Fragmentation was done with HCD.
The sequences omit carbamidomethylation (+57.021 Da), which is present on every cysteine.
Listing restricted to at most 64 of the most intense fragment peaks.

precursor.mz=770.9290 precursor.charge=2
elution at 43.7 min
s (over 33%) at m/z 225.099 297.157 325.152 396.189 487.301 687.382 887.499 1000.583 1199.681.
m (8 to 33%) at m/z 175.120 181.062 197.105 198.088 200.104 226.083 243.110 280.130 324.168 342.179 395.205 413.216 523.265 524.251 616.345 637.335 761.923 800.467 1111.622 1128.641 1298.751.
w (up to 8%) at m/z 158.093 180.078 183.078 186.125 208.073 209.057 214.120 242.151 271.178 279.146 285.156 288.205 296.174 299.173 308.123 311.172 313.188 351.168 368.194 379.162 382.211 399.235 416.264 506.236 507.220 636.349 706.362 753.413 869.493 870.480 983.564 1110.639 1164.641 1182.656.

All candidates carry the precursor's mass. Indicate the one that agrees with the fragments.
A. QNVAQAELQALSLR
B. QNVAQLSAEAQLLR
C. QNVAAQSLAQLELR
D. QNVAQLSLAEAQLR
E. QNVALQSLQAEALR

Candidate D, QNVAQLSLAEAQLR. Matched b and y ions by option: 9 for A, 11 for B, 8 for C, 15 for D and 11 for E.

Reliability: 99%
Annotation: [(887.499, "y8"), (325.152, "b3-NH3"), (1000.583, "y9"), (687.382, "y6"), (225.099, "b2-H2O"), (487.301, "y4"), (1199.681, "y11"), (396.189, "b4-NH3"), (800.467, "y7"), (243.110, "b2"), (1128.641, "y10"), (226.083, "b2-NH3"), (342.179, "b3"), (324.168, "b3-H2O"), (616.345, "y5"), (175.120, "y1"), (761.923, "prec-H2O(2+)"), (523.265, "b5-H2O"), (395.205, "b4-H2O"), (1298.751, "y12"), (200.104, "internal AQ"), (1111.622, "y10-NH3"), (524.251, "b5-NH3"), (637.335, "b6-NH3"), (413.216, "b4"), (288.205, "y2"), (416.264, "y3"), (1110.639, "y10-H2O"), (271.178, "y2-NH3"), (299.173, "internal VAQ"), (214.120, "internal NV"), (636.349, "b6-H2O"), (186.125, "internal NV-CO"), (870.480, "y8-NH3"), (242.151, "internal QL"), (869.493, "y8-H2O"), (158.093, "y1-NH3"), (983.564, "y9-NH3"), (285.156, "internal NVA"), (313.188, "internal AQL"), (1182.656, "y11-NH3"), (399.235, "y3-NH3")]